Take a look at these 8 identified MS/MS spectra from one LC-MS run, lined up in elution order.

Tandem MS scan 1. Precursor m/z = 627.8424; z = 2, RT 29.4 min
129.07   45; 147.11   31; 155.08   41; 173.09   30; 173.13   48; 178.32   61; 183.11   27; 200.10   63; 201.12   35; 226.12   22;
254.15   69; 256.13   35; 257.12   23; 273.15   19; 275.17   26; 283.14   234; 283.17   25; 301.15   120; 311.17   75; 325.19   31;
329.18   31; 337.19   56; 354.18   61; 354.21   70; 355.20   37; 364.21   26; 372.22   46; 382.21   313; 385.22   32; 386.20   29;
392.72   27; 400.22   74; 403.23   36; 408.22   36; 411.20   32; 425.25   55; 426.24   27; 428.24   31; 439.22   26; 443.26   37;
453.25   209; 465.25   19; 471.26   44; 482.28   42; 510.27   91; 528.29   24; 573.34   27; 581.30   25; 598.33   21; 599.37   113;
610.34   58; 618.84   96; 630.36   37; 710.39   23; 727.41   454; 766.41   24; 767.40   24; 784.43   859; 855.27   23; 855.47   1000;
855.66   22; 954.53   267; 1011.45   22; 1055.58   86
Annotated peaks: y1 +K (147.11); y2 +Q (275.17); y3 +Q (403.23); y5 +GL (573.34); y6 +G (630.36); y7 +P (727.41); y7^2+ (364.21); y8 +G (784.43); y8^2+ (392.72); y9 +A (855.47); y9^2+ (428.24); y10 +V (954.53); y11 +T (1055.58); y11^2+ (528.29); b2 +GA (129.07); b3 +A (200.10); b4 +T (301.15); b5 +V (400.22); b6 +A (471.26); y3-H2O (385.22); y3-NH3 (386.20); y8-NH3 (767.40); b4-H2O (283.14); b5-H2O (382.21); b6-H2O (453.25); b7-H2O (510.27); a4 (273.15); a5 (372.22); a6 (443.26); precursor-H2O^2+ (618.84); int. GP (155.08); int. AT (173.09); int. TV-CO (173.13); int. TV-H2O (183.11); int. TV (201.12); int. AGP (226.12); int. QQ (257.12); int. VAGP (325.19); int. TVAG (329.18); int. PGGLQQ (581.30)
Sequence: GAATVAGPGGLQQK [firm]
Chemical formula: C53H91N17O18; Precursor error: -2.0 ppm; Cleavages seen: 11 of 13; Stretches of unproven order: G1-A2, G10-L11

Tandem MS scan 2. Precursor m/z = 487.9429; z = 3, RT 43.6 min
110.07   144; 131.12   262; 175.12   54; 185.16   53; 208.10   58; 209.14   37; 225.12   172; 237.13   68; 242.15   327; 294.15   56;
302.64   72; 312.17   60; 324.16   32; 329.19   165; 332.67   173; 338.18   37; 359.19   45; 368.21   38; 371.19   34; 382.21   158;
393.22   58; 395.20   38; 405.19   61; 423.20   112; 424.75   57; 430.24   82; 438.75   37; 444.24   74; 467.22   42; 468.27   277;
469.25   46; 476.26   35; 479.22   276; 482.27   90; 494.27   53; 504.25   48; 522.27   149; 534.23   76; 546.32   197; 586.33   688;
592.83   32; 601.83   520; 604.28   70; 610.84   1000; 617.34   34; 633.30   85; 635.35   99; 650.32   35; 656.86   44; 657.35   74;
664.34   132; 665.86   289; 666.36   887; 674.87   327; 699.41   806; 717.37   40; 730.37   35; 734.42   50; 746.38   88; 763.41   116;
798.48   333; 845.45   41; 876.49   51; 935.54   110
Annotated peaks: y1 +R (175.12); y3 +PG (329.19); y4 +T (430.24); y6 +VG (586.33); y7 +I (699.41); y8 +V (798.48); y9 +H (935.54); y9^2+ (468.27); y11^2+ +GV (546.32); y12^2+ +E (610.84); y13^2+ +Q (674.87); b2 +LQ (242.15); b3 +E (371.19); b6 +GVH (664.34); b6^2+ (332.67); b7 +V (763.41); b7^2+ (382.21); b8 +I (876.49); b8^2+ (438.75); y3-NH3 (312.17); y5-H2O (469.25); y12-H2O^2+ (601.83); y13-H2O^2+ (665.86); y13-NH3^2+ (666.36); b2-NH3 (225.12); b6-NH3^2+ (324.16); b7-NH3 (746.38); b13-H2O^2+ (635.35); precursor-NH3^3+ (482.27); int. VH-CO (209.14); int. VH (237.13); int. GVH (294.15); int. GVHV (393.22); int. EGVH (423.20); H immonium (110.07)
Sequence: LQEGVHVIVGTPGR [good]
Chemical formula: C64H108N20O19; Precursor error: -2.1 ppm; Cleavages seen: 10 of 13; Stretches of unproven order: G4-V5, V9-G10, P12-G13

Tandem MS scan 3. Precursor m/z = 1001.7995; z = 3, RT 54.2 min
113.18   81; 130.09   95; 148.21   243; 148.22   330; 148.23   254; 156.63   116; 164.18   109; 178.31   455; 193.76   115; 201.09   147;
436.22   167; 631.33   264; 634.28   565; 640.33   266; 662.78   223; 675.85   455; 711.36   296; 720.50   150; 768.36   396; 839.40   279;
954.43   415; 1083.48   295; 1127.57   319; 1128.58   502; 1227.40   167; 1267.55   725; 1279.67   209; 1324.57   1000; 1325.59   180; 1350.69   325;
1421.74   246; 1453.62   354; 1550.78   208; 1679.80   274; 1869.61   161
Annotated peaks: y4 (436.22); y7 +GFA (711.36); y8 +G (768.36); y9 +A (839.40); y10 +D (954.43); y11 +E (1083.48); y13 +PS (1267.55); y13^2+ (634.28); y14 +G (1324.57); y14^2+ (662.78); y15 +E (1453.62); b13 (1279.67); b13^2+ (640.33); b14 +A (1350.69); b14^2+ (675.85); b15 +A (1421.74); b16 +E (1550.78); b17 +E (1679.80); b13-H2O^2+ (631.33); int. AE (201.09)
Sequence: TGLDAPRPVVDSAAAEEGPSEDAGGFASSSR [good]
Chemical formula: C124H195N37O50; Precursor error: -2.9 ppm; Cleavages seen: 12 of 30; Stretches of unproven order: T1-A13, P19-S20, G25-A27, S28-R31

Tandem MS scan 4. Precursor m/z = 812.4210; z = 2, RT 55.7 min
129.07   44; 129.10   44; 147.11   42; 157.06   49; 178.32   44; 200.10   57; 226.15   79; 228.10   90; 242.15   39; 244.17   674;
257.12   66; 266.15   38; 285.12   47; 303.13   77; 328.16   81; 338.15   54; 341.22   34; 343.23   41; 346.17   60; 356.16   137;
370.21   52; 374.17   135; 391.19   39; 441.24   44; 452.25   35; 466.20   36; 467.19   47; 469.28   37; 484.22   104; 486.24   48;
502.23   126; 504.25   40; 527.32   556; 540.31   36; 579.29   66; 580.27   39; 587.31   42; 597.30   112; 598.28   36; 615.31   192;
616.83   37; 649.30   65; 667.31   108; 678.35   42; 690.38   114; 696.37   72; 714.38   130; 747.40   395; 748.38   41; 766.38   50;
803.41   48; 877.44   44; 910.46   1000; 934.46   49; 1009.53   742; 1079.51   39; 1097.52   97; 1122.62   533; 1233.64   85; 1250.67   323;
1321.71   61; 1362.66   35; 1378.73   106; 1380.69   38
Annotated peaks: y1 +K (147.11); y2 +P (244.17); y3 +V (343.23); y5 +PS (527.32); y6 +Y (690.38); y7 +G (747.40); y8 +Y (910.46); y9 +V (1009.53); y10 +L (1122.62); y11 +Q (1250.67); y12 +A (1321.71); y13 +G (1378.73); b4 (303.13); b5 +A (374.17); b6 +Q (502.23); b7 +L (615.31); b8 +V (714.38); b9 +Y (877.44); b10 +G (934.46); b11 +Y (1097.52); b14 +PSV (1380.69); y1-H2O (129.10); y2-H2O (226.15); y11-NH3 (1233.64); y11-H2O^2+ (616.83); b2-H2O (157.06); b3-H2O (228.10); b4-H2O (285.12); b5-H2O (356.16); b6-H2O (484.22); b7-H2O (597.30); b7-NH3 (598.28); b8-H2O (696.37); b11-H2O (1079.51); b14-H2O (1362.66); a5 (346.17); a7 (587.31); precursor-H2O^2+ (803.41); int. AG (129.07); int. AQ (200.10); int. QL (242.15); int. GAQ (257.12); int. AGAQ (328.16); int. QLV (341.22); int. GAQL (370.21)
Sequence: SSAGAQLVYGYPSVPK [firm]
Chemical formula: C74H114N18O23; Precursor error: -1.8 ppm; Cleavages seen: 12 of 15; Stretches of unproven order: S1-A3, P12-S13

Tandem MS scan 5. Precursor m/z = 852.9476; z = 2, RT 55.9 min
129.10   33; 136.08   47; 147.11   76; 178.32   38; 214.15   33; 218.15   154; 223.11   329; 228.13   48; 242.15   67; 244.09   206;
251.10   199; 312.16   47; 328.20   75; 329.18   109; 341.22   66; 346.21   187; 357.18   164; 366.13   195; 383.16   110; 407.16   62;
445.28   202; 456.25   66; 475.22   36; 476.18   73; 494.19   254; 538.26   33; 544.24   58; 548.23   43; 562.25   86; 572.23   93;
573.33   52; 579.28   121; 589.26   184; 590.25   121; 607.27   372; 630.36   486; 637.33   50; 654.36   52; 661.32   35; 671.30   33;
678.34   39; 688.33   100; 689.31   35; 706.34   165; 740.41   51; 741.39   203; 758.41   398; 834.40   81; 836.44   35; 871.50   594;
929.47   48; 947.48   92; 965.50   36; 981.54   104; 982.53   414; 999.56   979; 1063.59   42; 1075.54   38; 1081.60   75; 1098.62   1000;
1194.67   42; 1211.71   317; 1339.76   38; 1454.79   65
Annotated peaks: y1 +K (147.11); y2 +A (218.15); y3 +Q (346.21); y4 +V (445.28); y5 +Q (573.33); y6 +G (630.36); y7 +Q (758.41); y8 +L (871.50); y9 +Q (999.56); y10 +V (1098.62); y11 +L (1211.71); y12 +Q (1339.76); y13 +D (1454.79); b2 +SY (251.10); b3 +D (366.13); b4 +Q (494.19); b5 +L (607.27); b6 +V (706.34); b7 +Q (834.40); b8 +L (947.48); b9 +Q (1075.54); y1-H2O (129.10); y3-H2O (328.20); y3-NH3 (329.18); y7-NH3 (741.39); y9-NH3 (982.53); y10-NH3 (1081.60); y11-NH3 (1194.67); b4-H2O (476.18); b5-H2O (589.26); b5-NH3 (590.25); b6-H2O (688.33); b6-NH3 (689.31); b8-H2O (929.47); a2 (223.11); a5 (579.28); a6 (678.34); int. QL-CO (214.15); int. VQ (228.13); int. QL (242.15); int. DQ (244.09); int. QLV (341.22); int. DQL (357.18); int. YDQ (407.16); int. DQLV (456.25); Y immonium (136.08)
Sequence: SYDQLVQLQGQVQAK [firm]
Chemical formula: C74H121N21O25; Precursor error: -2.1 ppm; Cleavages seen: 13 of 14; Stretches of unproven order: S1-Y2

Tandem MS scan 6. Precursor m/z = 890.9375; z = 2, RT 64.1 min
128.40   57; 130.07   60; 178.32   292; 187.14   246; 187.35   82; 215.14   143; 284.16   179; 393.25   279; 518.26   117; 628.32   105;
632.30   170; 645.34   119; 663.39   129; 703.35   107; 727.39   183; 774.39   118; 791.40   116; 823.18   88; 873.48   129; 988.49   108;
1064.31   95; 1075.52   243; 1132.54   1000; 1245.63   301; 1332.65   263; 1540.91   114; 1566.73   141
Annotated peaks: y5 (518.26); y6 +N (632.30); y7 +A (703.35); y8 +A (774.39); y10 +VD (988.49); y11 +S (1075.52); y12 +G (1132.54); y14 +SL (1332.65); y16 +SF (1566.73); b2 +TL (215.14); b3-H2O (284.16); b13-H2O (1245.63); a2 (187.14)
Sequence: TLSFSLGSVDAANGGEQK [good]
Chemical formula: C75H121N21O29; Precursor error: -1.9 ppm; Cleavages seen: 9 of 17; Stretches of unproven order: T1-L2, S3-F4, S5-L6, V9-D10, G14-K18

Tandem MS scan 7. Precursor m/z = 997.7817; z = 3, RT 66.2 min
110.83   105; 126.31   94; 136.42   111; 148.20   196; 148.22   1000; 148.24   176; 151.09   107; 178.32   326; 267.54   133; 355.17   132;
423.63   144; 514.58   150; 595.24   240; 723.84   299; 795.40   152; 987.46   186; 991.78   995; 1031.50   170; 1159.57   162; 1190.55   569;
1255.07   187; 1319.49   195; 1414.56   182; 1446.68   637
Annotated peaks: y7 (1031.50); y8 +Q (1159.57); y11 +GET (1446.68); y11^2+ (723.84); y16^2+ (987.46); y19^2+ +YQD (1190.55); y20^2+ +E (1255.07); b11 (1319.49); b5-NH3 (595.24); b12-H2O (1414.56); precursor-H2O^3+ (991.78)
Sequence: QPEQEYQDDGEIIGETQQEWHIYR [good]
Chemical formula: C130H187N35O47; Precursor error: -2.9 ppm; Cleavages seen: 7 of 23; Stretches of unproven order: Q1-Q4, Y6-D8, D9-E11, G14-T16, Q18-R24

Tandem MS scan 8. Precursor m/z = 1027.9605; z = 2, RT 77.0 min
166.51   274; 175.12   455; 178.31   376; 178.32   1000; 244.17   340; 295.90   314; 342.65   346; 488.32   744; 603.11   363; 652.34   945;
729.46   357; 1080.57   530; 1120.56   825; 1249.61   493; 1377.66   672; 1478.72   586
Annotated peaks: y1 +R (175.12); y4 +SLL (488.32); y7 +GAL (729.46); y10 +EM[Oxidation]D (1120.56); y11 +E (1249.61); y12 +Q (1377.66); y13 +T (1478.72)
Sequence: SFNC[Nethylmaleimide]TQEEM[Oxidation]DGALSLLR [good]
Chemical formula: C85H135N23O32S2; Precursor error: -1.0 ppm; Cleavages seen: 7 of 16; Stretches of unproven order: S1-C4, E8-D10, G11-L13, S14-L16

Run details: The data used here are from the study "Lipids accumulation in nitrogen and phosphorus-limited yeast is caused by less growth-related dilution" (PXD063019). The study's record names Yarrowia lipolytica and Rhodotorula toruloides. Experimental condition: strain: IFO0880; material: cells; method: label-free data-dependent acquisition, Orbitrap Fusion Lumos. Protein digestion was performed with trypsin. The fragmentation method was HCD.